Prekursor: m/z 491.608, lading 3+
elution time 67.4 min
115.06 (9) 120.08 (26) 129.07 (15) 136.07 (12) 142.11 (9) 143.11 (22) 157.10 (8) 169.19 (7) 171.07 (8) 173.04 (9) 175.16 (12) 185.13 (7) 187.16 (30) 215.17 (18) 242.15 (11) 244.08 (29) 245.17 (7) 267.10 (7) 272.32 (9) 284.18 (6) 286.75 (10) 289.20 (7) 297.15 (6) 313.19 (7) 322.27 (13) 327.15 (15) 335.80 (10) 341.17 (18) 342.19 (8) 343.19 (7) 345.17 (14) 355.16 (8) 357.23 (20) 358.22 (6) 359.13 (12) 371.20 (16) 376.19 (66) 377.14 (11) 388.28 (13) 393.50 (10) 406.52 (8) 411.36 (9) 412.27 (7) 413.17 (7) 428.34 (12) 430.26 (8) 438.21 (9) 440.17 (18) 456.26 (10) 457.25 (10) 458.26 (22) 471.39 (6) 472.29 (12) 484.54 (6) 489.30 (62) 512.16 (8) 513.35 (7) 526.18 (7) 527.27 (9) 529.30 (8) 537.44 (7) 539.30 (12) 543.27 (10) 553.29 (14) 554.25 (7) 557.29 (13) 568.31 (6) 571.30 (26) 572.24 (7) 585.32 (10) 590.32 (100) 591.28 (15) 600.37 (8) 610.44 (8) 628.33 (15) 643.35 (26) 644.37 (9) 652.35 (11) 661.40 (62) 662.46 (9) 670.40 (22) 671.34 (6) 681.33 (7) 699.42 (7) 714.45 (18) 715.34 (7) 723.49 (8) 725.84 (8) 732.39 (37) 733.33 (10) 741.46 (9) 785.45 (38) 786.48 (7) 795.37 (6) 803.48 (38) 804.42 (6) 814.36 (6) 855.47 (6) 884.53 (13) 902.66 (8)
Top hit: ITDGALVAAATLSNR (0.99)
Modifications: none; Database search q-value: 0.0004; Precursor neutral mass: 1471.802 Da; Stretches of unproven order: I1-T2, D3-A5
Annotated peaks: y1+ +R at 175.16, y2+ +N at 289.20, y3+ +S at 376.19, y4+ +L at 489.30, y5+ +T at 590.32, y6+ +A at 661.40, y7+ +A at 732.39, y8+ +A at 803.48, b2+ +IT at 215.17, b5+ +DGA at 458.26, b6+ +L at 571.30, b7+ +V at 670.40, b7++ at 335.80, b8+ +A at 741.46, b8++ at 371.20, y1-H2O+ at 157.10, y4-NH3+ at 472.29, y6-H2O+ at 643.35, b6-H2O+ at 553.29, b7-H2O+ at 652.35, a2+ at 187.16, a5+ at 430.26, y3+ M+1 at 377.14, b6+ M+1 at 572.24, y5+ M+1 at 591.28, y6+ M+1 at 662.46, y7+ M+1 at 733.33, y8+ M+1 at 804.42

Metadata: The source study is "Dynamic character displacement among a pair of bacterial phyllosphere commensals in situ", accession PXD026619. The study's record names Rhizobium sp. Leaf68 and Sphingomonas sp. Leaf257. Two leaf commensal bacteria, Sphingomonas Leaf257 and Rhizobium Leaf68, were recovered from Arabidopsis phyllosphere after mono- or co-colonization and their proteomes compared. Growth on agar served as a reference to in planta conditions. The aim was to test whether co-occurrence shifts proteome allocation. Proteins were proteolysed with trypsin. Which instrument and fragmentation? Orbitrap Fusion and HCD. The fragment scans are low resolution (about ±0.5 m/z).